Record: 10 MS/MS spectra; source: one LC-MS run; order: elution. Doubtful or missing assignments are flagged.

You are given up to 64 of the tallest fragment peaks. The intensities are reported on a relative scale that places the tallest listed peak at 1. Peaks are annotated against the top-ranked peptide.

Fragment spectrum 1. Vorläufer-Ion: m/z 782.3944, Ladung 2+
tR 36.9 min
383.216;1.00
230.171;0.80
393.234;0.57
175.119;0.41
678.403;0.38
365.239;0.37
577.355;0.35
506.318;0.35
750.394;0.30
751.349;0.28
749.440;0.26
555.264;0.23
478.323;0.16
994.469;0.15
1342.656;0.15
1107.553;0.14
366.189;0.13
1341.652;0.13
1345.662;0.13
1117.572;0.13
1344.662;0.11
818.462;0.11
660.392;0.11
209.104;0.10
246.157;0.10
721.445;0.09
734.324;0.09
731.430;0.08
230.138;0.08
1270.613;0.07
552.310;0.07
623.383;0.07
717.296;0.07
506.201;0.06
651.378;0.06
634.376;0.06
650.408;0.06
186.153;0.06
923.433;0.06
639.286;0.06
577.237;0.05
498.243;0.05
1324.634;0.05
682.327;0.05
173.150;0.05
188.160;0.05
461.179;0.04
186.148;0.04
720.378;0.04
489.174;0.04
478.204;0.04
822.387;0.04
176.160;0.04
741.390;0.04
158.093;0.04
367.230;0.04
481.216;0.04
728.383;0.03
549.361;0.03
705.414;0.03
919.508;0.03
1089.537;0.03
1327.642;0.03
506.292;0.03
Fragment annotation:
  175.119 y1 +R
  246.157 y2 +A
  383.216 y3 +H
  498.243 y4 +D
  393.234 b1 +(+229.16)-Y
  506.318 b2 +L
  577.355 b3 +A
  678.403 b4 +T
  749.440 b5 +A
  818.462 b6 +S(-18.01)
  919.508 b7 +T
  158.093 y1-NH3
  366.189 y3-NH3
  481.216 y4-NH3
  682.327 y6-CH4SO
  751.349 y7-CH4SO
  822.387 y8-CH4SO
  923.433 y9-CH4SO
  994.469 y10-CH4SO
  1107.553 y11-CH4SO
  660.392 b4-H2O
  731.430 b5-H2O
  1117.572 b9-CH4SO
  365.239 a1
  478.323 a2
  549.361 a3
  650.408 a4
  721.445 a5
  750.394 prec-CH4SO²⁺
  209.104 int(HA)
  230.171 tag ion
Call: (+229.16)-YLATAS(-18.01)TM(+15.99)DHAR
Confidence: 65%
Alternatives: (+229.16)-YLATAST(-18.01)M(+15.99)DHAR (20%)
The fragments leave the site open.

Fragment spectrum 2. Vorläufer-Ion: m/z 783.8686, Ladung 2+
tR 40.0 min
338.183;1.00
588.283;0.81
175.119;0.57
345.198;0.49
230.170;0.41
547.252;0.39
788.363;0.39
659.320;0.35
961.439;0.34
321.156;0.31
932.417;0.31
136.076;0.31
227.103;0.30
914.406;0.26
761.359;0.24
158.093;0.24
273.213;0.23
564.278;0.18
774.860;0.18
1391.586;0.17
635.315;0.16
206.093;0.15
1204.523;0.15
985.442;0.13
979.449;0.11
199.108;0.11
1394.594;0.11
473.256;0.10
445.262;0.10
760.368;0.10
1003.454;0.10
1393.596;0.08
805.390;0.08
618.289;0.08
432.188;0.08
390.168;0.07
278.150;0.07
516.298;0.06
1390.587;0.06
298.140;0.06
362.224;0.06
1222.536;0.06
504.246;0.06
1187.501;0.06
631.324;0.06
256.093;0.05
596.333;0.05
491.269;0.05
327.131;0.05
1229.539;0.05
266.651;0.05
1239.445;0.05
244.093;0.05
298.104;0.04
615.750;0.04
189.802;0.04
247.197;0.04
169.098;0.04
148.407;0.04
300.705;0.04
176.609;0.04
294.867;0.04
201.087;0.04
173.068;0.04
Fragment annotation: none
Call: no reliable match

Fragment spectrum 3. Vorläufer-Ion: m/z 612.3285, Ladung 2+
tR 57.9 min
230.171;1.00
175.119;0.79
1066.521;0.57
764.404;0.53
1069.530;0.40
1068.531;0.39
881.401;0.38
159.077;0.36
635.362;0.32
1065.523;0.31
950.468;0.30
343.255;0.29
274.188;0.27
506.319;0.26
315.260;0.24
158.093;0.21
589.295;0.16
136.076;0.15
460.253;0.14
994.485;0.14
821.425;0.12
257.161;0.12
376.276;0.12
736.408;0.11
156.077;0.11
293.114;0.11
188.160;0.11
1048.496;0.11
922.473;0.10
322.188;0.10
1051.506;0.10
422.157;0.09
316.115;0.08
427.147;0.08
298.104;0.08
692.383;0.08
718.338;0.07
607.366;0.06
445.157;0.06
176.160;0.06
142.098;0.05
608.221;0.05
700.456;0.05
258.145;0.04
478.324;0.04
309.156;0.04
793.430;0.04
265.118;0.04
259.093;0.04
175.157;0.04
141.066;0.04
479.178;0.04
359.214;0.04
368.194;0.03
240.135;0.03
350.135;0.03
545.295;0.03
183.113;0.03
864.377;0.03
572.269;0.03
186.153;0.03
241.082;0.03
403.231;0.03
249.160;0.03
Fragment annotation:
  175.119 y1 +R
  274.188 y2 +V
  460.253 y3 +E(+57.02)
  589.295 y4 +E
  718.338 y5 +E
  881.401 y6 +Y
  343.255 b1 +(+229.16)-I
  506.319 b2 +Y
  635.362 b3 +E
  764.404 b4 +E
  950.468 b5 +E(+57.02)
  158.093 y1-NH3
  257.161 y2-NH3
  572.269 y4-NH3
  864.377 y6-NH3
  315.260 a1
  478.324 a2
  607.366 a3
  736.408 a4
  922.473 a5
  241.082 int(EE-H2O)
  259.093 int(EE)
  265.118 int(YE-CO)
  293.114 int(YE)
  298.104 int(EE(+57.02)-H2O)
  316.115 int(EE(+57.02))
  422.157 int(YEE)
  427.147 int(EEE(+57.02)-H2O)
  445.157 int(EEE(+57.02))
  608.221 int(YEEE(+57.02))
  136.076 immonium Y
  230.171 tag ion
Call: (+229.16)-IYEEE(+57.02)VR
Confidence: 45%
Alternatives: (+229.16)-IYEE(+57.02)EVR (25%); another sequence or form (30%)
The fragments leave the site open.

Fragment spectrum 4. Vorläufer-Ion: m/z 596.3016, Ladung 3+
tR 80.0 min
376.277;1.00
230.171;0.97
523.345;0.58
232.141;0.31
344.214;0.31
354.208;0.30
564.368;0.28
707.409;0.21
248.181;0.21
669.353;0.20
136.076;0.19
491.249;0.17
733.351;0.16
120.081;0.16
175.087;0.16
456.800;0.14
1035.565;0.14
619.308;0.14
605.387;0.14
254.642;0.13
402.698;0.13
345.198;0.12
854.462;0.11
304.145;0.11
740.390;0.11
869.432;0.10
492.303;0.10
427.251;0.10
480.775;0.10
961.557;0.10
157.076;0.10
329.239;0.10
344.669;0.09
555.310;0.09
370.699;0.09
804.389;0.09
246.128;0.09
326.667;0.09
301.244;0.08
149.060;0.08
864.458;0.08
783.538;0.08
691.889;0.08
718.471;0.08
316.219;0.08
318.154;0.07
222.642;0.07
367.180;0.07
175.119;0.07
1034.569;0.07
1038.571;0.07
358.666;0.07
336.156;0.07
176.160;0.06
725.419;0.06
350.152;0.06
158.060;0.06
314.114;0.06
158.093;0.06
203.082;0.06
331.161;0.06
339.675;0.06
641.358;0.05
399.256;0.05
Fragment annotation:
  376.277 y1 +K(+229.16)
  523.345 y2 +F
  725.419 y3 +W(+15.99)
  854.462 y4 +E
  344.214 b1 +(+229.16)-N
  491.249 b2 +M(+15.99)
  619.308 b3 +Q
  733.351 b4 +N
  804.389 b5 +A
  707.409 y3-H2O
  427.251 b2-CH4SO
  555.310 b3-CH4SO
  669.353 b4-CH4SO
  740.390 b5-CH4SO
  869.432 b6-CH4SO
  316.219 a1
  120.081 immonium F
  230.171 tag ion
Call: (+229.16)-NM(+15.99)QNAEEW(+15.99)FK(+229.16)
Confidence: 90%

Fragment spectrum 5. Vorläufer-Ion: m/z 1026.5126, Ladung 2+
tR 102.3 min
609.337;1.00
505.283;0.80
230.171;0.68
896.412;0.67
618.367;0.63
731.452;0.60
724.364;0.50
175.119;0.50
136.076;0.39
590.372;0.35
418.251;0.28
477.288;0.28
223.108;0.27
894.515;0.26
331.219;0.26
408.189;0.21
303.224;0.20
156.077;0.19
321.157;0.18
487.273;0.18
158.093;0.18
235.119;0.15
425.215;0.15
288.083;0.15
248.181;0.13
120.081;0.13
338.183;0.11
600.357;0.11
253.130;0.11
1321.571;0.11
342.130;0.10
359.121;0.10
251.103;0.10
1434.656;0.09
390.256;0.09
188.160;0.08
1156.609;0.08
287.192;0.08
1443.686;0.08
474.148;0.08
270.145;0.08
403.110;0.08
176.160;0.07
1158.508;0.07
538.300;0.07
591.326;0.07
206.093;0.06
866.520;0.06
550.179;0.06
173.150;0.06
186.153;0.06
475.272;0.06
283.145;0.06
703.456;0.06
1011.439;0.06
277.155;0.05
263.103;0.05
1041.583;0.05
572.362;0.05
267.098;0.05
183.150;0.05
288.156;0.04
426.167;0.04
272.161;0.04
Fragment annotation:
  175.119 y1 +R
  338.183 y2 +Y
  425.215 y3 +S
  538.300 y4 +I
  609.337 y5 +A
  724.364 y6 +D
  896.412 y8 +GD
  1011.439 y9 +D
  1158.508 y10 +F
  1321.571 y11 +Y
  1434.656 y12 +L
  331.219 b1 +(+229.16)-T
  418.251 b2 +S
  505.283 b3 +S
  618.367 b4 +I
  731.452 b5 +L
  894.515 b6 +Y
  1041.583 b7 +F
  1156.609 b8 +D
  1443.686 b11 +GDD
  158.093 y1-NH3
  321.157 y2-NH3
  408.189 y3-NH3
  591.326 y5-H2O
  487.273 b3-H2O
  600.357 b4-H2O
  303.224 a1
  390.256 a2
  477.288 a3
  590.372 a4
  703.456 a5
  866.520 a6
  223.108 int(SY-CO)
  251.103 int(SY)
  263.103 int(FD)
  270.145 int(SSI-H2O)
  272.161 int(AIS)
  277.155 int(LY)
  288.083 int(DGD)
  288.156 int(SSI)
  359.121 int(GDDA)
  403.110 int(DGDD)
  426.167 int(YFD)
  120.081 immonium F
  136.076 immonium Y
  230.171 tag ion
Call: (+229.16)-TSSILYFDGDDAISYR
Confidence: 99%

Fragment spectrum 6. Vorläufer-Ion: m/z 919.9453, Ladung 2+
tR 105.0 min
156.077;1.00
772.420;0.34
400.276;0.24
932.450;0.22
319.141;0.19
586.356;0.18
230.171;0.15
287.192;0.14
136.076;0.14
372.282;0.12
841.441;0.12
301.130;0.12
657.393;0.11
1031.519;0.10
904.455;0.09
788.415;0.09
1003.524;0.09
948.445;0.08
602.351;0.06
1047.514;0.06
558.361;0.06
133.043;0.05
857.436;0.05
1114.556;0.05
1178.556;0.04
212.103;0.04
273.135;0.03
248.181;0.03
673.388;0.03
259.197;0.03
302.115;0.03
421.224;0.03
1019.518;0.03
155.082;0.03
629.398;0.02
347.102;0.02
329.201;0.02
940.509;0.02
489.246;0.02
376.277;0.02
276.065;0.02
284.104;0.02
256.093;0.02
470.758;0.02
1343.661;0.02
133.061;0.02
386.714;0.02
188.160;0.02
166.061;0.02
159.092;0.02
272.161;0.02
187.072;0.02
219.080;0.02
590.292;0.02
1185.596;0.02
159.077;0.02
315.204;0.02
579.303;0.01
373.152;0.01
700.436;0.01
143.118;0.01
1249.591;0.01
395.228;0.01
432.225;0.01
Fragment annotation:
  156.077 y1 +H
  319.141 y2 +Y
  432.225 y3 +L
  489.246 y4 +G
  590.292 y5 +T
  287.192 b1 +(+229.16)-G
  400.276 b2 +L
  586.356 b3 +W
  657.393 b4 +A
  772.420 b5 +D
  932.450 b6 +C(+57.02)
  1031.519 b7 +V
  1178.556 b8 +M(+15.99)
  1249.591 b9 +A
  301.130 y2-H2O
  1114.556 b8-CH4SO
  1185.596 b9-CH4SO
  1343.661 b11-CH4SO
  259.197 a1
  372.282 a2
  558.361 a3
  629.398 a4
  904.455 a6
  1003.524 a7
  159.077 int(TG)
  187.072 int(AD)
  219.080 int(M(+15.99)A)
  272.161 int(TGL)
  276.065 int(DC(+57.02))
  347.102 int(ADC(+57.02))
  373.152 int(WAD)
  133.043 immonium C(cam)
  136.076 immonium Y
  159.092 immonium W
  230.171 tag ion
Call: (+229.16)-GLWADC(+57.02)VM(+15.99)ATGLYH
Confidence: 98%

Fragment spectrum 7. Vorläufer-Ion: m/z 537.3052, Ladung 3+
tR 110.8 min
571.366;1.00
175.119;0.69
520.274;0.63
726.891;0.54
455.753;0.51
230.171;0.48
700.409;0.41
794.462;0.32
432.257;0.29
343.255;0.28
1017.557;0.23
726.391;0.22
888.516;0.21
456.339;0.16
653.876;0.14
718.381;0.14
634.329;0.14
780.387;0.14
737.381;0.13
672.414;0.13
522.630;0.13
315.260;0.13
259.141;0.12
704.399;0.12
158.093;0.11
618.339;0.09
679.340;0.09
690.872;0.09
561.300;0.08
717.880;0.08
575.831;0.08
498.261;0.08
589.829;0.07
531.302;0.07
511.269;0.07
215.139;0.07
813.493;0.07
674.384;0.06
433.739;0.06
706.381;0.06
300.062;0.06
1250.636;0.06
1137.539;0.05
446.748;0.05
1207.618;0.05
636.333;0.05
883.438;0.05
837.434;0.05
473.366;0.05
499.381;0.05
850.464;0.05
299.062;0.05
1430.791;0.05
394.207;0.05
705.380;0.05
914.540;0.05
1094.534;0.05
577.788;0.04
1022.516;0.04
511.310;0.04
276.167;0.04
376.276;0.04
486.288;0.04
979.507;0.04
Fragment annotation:
  175.119 y1 +R
  276.167 y2 +T
  432.257 y4 +GV
  455.753 y8²⁺
  520.274 y9²⁺ +E
  577.788 y10²⁺ +D
  634.329 y11²⁺ +L
  343.255 b1 +(+229.16)-L
  456.339 b2 +L
  571.366 b3 +D
  700.409 b4 +E
  813.493 b5 +L
  914.540 b6 +T
  158.093 y1-NH3
  259.141 y2-NH3
  679.340 y6-NH3
  780.387 y7-NH3
  446.748 y8-H2O²⁺
  1022.516 y9-NH3
  511.269 y9-H2O²⁺
  1137.539 y10-NH3
  1250.636 y11-NH3
  315.260 a1
  672.414 a4
  531.302 prec-H2O³⁺
  215.139 int(LT)
  230.171 tag ion
Call: (+229.16)-LLDELTLEGVTR with a sodium ion in place of a proton (+21.982 Da); the site is not settled
Confidence: 90%

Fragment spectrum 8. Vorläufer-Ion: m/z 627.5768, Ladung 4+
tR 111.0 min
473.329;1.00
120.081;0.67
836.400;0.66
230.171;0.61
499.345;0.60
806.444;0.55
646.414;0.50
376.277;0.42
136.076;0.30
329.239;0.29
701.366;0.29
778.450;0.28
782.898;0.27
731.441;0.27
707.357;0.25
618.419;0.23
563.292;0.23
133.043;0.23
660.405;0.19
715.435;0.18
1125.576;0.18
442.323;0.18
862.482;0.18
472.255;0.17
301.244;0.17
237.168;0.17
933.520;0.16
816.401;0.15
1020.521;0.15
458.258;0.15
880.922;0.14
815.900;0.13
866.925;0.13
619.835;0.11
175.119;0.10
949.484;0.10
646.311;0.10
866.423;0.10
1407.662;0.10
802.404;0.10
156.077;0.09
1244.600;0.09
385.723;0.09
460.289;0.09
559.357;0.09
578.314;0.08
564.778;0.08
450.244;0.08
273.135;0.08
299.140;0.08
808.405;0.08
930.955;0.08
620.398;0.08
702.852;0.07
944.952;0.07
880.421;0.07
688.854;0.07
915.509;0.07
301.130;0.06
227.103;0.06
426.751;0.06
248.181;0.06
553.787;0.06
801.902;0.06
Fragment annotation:
  376.277 y1 +K(+229.16)
  473.329 y2 +P
  237.168 y2²⁺
  620.398 y3 +F
  450.244 y5²⁺ +E(+21.98)Q
  1125.576 y7 +PE
  563.292 y7²⁺
  619.835 y8²⁺ +L
  701.366 y9²⁺ +Y
  782.898 y10²⁺ +Y
  329.239 b1 +(+229.16)-V
  442.323 b2 +L
  499.345 b3 +G
  646.414 b4 +F
  806.444 b5 +C(+57.02)
  472.255 b6²⁺ +H
  553.787 b7²⁺ +Y
  880.421 b12²⁺
  301.244 a1
  618.419 a4
  778.450 a5
  227.103 int(PE)
  273.135 int(HY-CO)
  301.130 int(HY)
  120.081 immonium F
  133.043 immonium C(cam)
  136.076 immonium Y
  230.171 tag ion
  880.922 b12²⁺ M+1
Call: (+229.16)-VLGFC(+57.02)HYYLPEEQFPK(+229.16) + a sodium ion in place of a proton (+21.982 Da) (site open)
Confidence: 90%

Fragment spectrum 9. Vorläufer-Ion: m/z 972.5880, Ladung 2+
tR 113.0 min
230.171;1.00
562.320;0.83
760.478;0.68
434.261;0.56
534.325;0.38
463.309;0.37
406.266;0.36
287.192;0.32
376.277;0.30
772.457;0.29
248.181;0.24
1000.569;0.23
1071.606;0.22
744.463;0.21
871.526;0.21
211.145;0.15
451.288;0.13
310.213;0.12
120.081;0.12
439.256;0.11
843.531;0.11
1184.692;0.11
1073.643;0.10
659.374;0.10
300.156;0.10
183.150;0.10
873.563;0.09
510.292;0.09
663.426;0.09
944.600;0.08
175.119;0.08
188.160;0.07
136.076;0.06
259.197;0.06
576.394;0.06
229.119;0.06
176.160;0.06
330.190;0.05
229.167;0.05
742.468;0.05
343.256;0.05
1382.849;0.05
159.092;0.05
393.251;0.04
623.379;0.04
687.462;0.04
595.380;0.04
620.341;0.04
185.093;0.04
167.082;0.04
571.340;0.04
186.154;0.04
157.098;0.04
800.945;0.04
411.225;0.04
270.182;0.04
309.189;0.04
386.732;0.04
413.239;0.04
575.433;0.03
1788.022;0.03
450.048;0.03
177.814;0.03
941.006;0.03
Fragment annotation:
  376.277 y1 +K(+229.16)
  463.309 y2 +S
  576.394 y3 +I
  663.426 y4 +S
  760.478 y5 +P
  873.563 y6 +L
  944.600 y7 +A
  1073.643 y8 +E
  1382.849 y11 +PLV
  287.192 b1 +(+229.16)-G
  434.261 b2 +F
  562.320 b3 +Q
  659.374 b4 +P
  772.457 b5 +L
  871.526 b6 +V
  1000.569 b7 +E
  1071.606 b8 +A
  1184.692 b9 +L
  742.468 y5-H2O
  259.197 a1
  406.266 a2
  534.325 a3
  744.463 a5
  843.531 a6
  157.098 int(PS-CO)
  167.082 int(PS-H2O)
  183.150 int(PL-CO)
  185.093 int(PS)
  211.145 int(PL)
  229.119 int(VE)
  300.156 int(VEA)
  310.213 int(PLV)
  411.225 int(EALP)
  413.239 int(LVEA)
  439.256 int(PLVE)
  510.292 int(PLVEA)
  623.379 int(PLVEAL)
  120.081 immonium F
  230.171 tag ion
Call: (+229.16)-GFQPLVEALPSISK(+229.16)
Confidence: 99%

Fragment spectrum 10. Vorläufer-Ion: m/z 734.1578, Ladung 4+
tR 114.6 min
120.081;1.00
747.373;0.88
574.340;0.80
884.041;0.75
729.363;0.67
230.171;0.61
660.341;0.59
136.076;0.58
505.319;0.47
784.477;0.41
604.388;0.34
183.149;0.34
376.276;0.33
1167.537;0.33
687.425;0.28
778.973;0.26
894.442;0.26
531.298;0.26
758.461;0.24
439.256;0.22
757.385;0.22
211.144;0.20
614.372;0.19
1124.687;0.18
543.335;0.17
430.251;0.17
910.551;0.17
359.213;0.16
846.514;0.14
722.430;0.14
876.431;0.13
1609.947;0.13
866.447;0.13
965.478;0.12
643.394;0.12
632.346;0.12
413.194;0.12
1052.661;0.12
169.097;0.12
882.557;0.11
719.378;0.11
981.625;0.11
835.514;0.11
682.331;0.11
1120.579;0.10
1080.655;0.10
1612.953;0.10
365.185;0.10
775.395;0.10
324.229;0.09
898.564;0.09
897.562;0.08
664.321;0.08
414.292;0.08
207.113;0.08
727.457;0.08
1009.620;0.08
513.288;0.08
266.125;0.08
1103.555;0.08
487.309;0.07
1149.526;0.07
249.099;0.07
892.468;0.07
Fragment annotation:
  376.276 y1 +K(+229.16)
  574.340 y3 +D(-18.01)T
  687.425 y4 +L
  758.461 y5 +A
  1124.687 y9
  722.430 y11²⁺ +YR
  778.973 y12²⁺ +L
  835.514 y13²⁺ +I
  884.041 y14²⁺ +P
  359.213 b1 +(+229.16)-E
  430.251 b2 +A
  531.298 b3 +T
  660.341 b4 +E
  747.373 b5 +S
  894.442 b6 +F
  965.478 b7 +A
  1167.537 b9 +SD
  910.551 y7-H2O
  1009.620 y8-H2O
  505.319 y8-H2O²⁺
  513.288 b3-H2O
  729.363 b5-H2O
  876.431 b6-H2O
  1149.526 b9-H2O
  632.346 a4
  719.378 a5
  866.447 a6
  183.149 int(PI-CO)
  211.144 int(PI)
  324.229 int(PIL)
  439.256 int(DPIL)
  643.394 int(PILYR)
  120.081 immonium F
  136.076 immonium Y
  230.171 tag ion
Call: (+229.16)-EATESFASDPILYRPVAVALD(-18.01)TK(+229.16)
Confidence: 55%
Alternatives: (+229.16)-EATESFASDPILYRPVAVALDT(-18.01)K(+229.16) (35%)
The fragments leave the site open.

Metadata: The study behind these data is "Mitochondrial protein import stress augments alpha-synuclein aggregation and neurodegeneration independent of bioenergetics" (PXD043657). Sampled organism(s): Mus musculus. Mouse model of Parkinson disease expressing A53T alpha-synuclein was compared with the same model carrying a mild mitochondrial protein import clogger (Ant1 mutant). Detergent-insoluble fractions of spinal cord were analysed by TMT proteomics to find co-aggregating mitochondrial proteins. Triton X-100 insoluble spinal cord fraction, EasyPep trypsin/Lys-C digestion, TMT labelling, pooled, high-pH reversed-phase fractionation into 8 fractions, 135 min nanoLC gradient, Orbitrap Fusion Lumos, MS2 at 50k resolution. Sample conditions: material: spinal cord, Triton X-100 insoluble fraction; extract: 0.5% Triton X-100 insoluble fraction. The peptides result from digestion with trypsin. Tandem mass spectra were obtained on Orbitrap Fusion Lumos.